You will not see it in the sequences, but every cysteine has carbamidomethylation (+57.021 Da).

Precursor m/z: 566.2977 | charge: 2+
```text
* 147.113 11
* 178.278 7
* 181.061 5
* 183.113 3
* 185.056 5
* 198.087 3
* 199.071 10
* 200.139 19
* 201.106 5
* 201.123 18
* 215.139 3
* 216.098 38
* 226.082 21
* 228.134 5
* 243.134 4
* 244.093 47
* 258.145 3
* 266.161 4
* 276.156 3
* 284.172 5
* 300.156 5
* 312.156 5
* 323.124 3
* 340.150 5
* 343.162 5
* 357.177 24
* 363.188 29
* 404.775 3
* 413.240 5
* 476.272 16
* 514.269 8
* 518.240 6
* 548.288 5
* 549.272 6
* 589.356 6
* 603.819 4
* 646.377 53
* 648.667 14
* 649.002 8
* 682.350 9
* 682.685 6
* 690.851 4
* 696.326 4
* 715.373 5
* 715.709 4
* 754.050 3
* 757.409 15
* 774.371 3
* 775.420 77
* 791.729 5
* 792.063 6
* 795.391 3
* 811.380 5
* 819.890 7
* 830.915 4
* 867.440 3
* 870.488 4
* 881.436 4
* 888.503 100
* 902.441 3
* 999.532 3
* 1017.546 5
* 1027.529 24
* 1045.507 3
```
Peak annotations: [(147.113, "y1"), (276.156, "y2"), (363.188, "y3"), (476.272, "y4"), (589.356, "y5"), (646.377, "y6"), (775.420, "y7"), (888.503, "y8"), (1017.546, "y9"), (244.093, "b2"), (357.177, "b3"), (258.145, "y2-H2O"), (757.409, "y7-H2O"), (870.488, "y8-H2O"), (999.532, "y9-H2O"), (226.082, "b2-H2O"), (340.150, "b3-NH3"), (216.098, "a2"), (183.113, "int. IS-H2O"), (201.123, "int. IS"), (215.139, "int. EL-CO"), (243.134, "int. EL"), (300.156, "int. LEG"), (413.240, "int. LEGL")]
Proposed sequence: NELEGLISEK
Conf.: high, 99%
Could also be: none
Modifications: none | Molecular formula: C48H82N12O19 | Share of listed intensity explained: 67% | Protein's organism: Homo sapiens | Measured neutral mass: 1130.581 Da | Order not shown by the fragments: none

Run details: Species in the dataset: Homo sapiens and Mus musculus. Sample conditions: genotype: JMJD5 wild type. Cleavage enzyme: trypsin. MS/MS on Orbitrap Fusion Lumos, fragmentation by HCD.